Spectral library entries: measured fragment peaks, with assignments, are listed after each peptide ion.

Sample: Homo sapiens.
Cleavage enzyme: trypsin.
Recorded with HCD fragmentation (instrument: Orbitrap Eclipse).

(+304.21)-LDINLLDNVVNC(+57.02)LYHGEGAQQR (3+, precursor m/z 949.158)
110.0710 21 H immonium
158.0920 5 y1-NH3
175.1185 15 y1
181.6092 16
186.1233 6 internal-NV-CO
195.0872 7 internal-HG
200.1389 5 internal-IN-CO
201.1230 5 internal-DI-CO
214.1181 7 internal-NV
228.1337 10 internal-IN
229.1177 6 internal-DI
230.0767 11 internal-DN
230.1698 5
246.1265 5
275.0804 10 internal-NC(+57.02)
286.1505 7 y2-NH3
301.1290 6 internal-YH
303.1768 4 y2
305.2140 6 cleaved tag
323.7079 5
324.1298 5 internal-HGE
329.1452 5 internal-DNV
342.2017 6 internal-LLD
343.1607 12 internal-DIN
374.1490 6 internal-VNC(+57.02)
380.7295 9
388.1646 7 internal-NC(+57.02)L
390.3032 9 a1
418.2980 21 b1
437.2715 10
442.2128 6
456.2451 4 internal-DINL
533.3249 72 b2
559.2941 26 y5
580.2472 4
618.4144 4 a3
646.4091 31 b3
657.8833 5
658.3845 6
688.3368 6 y6
728.3329 5 y7-NH3
732.4570 6 a4
745.3583 34 y7
760.4517 100 b4
845.5402 5 a5
846.5433 6 a5 13C
865.3917 7 y8-NH3
873.5354 37 b5
882.4164 20 y8
986.6184 6 b6
1045.4792 15 y9
1046.4823 17 y9 13C
1101.6459 8 b7
1102.6492 10 b7 13C
1159.5656 6
1215.6919 6 b8
1216.6890 7 b8 13C
1319.5974 7
1320.5986 7
1432.6394 5 y12
1433.6404 12
1434.6420 12
1531.7070 5 y13
1532.7080 7 y13 13C
Certainty: very high, 99%

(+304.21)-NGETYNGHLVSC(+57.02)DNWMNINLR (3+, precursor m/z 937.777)
110.0683 7
110.0708 94 H immonium
112.2172 7
112.2288 6
112.2641 7
118.3613 8
118.3646 10
125.0279 7
125.0314 10
125.0824 9
136.0750 19 Y immonium
140.2331 7
140.2425 9
148.7964 7
148.8008 7
148.8492 6
158.2298 6
167.0919 19 internal-GH-CO
175.1181 19 y1
180.1134 7
181.6066 40
181.6134 75
192.6783 7
195.0867 10 internal-GH
223.1543 9 internal-HL-CO
251.1490 8 internal-HL
259.2524 8
259.3606 7
271.1752 6 y2-NH3
288.2014 8 y2
350.2169 7 internal-HLV
385.2180 8 y3-NH3
402.2440 7 y3
419.2557 13 b1
476.2764 7 b2
508.2775 9
520.7498 20
566.2736 9
566.7691 67
575.2820 80
580.7655 10 b8-NH3++
589.2799 58 b8++
605.3195 26 b3
629.3696 8 y5
645.8222 23 b9++
688.3558 12 b4-H2O
695.3546 12 b10++
706.3665 32 b4
760.4099 17 y6
841.4345 9 a5
869.4285 24 b5
933.4188 10 b14++
946.4916 11 y7
983.4695 38 b6
1022.4848 9 b7-H2O
1040.4922 100 b7
1060.5312 49 y8
1175.5560 13 y9
1335.5901 24 y10
1405.5953 10 y11-NH3
1422.6212 62 y11
1521.6875 43 y12
1634.7750 18 y13
1635.7761 27 y13 13C
Certainty: very high, 99%

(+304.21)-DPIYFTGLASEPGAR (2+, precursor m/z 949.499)
112.1445 3
112.1824 3
112.2268 3
112.2318 4
112.3009 4
118.2860 3
118.3806 3
118.4080 3
118.4121 3
118.4208 4
118.4514 3
120.0803 4 F immonium
125.0488 4
125.1262 4
139.9468 3
140.1939 4
140.2805 5
148.7621 3
158.2618 3
164.4169 4
168.5733 3
168.6470 4
175.1180 11 y1
181.6024 4
181.6066 35
181.6134 72
211.1433 3
230.1689 10
243.1432 4
259.1401 3
259.2049 4
259.3280 4
276.1653 14
305.2133 7 cleaved tag
306.4822 3
348.2546 5
374.2043 3 internal-PIY
383.2023 14 y4-NH3
391.1911 4
400.2285 48 y4
419.2357 4
420.2395 65 b1
451.3187 4
517.2908 6 b2
602.3826 5 a3
616.3035 4 y6
630.3769 5 b3
687.3445 4 y7
793.4353 5 b4
794.4432 6
857.4407 4 y9
958.4869 6 y10
1105.5597 6 y11
1106.5629 7 y11 13C
1269.6227 15
1461.7479 7 y14-NH3
1478.7574 28 y14
1479.7604 100
1631.8065 4
1737.8591 9
1738.8555 13
1740.8724 4
1741.8768 6
1743.8765 13
Certainty: very high, 99%

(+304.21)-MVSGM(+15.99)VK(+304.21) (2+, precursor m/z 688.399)
110.0707 5
148.8419 5
148.8466 9
148.8512 6
148.8557 14
148.8610 24
148.8663 17
148.8708 6
148.8756 9
148.8803 6
148.8850 5
179.1691 6
181.6118 33
230.1691 31
232.1757 10
233.1791 13
276.2151 6
305.2130 30 cleaved tag
348.2556 12
388.2863 9
392.2452 8
408.2582 8 a1
436.2532 32 b1
451.3181 55 y1
473.2679 5
507.3265 8 a2
535.3214 24 b2
550.3865 11 y2
564.4014 9
580.3596 5
592.3253 4
622.3539 12 b3
633.4244 5 y3-CH4SO
656.3986 100 p-CH4SO++
679.3740 10 b4
680.8859 5
684.3497 12
690.4441 10 y4-CH4SO
692.4597 7
721.3661 11
762.4111 16 b5-CH4SO
777.4766 21 y5-CH4SO
807.4685 15
812.4078 16
826.4094 6 b5
833.4818 4
861.4794 12 b6-CH4SO
876.5440 10 y6-CH4SO
925.4875 14
943.4979 5
1007.5844 8
1071.6025 6
1082.6270 7
1146.6370 7
1150.6538 23
1151.6533 26
1154.6639 17
1155.6667 18
1156.6713 26
1202.6655 6
1214.6637 19
1215.6599 22
1218.6740 12
1220.6793 22
Certainty: very high, 99%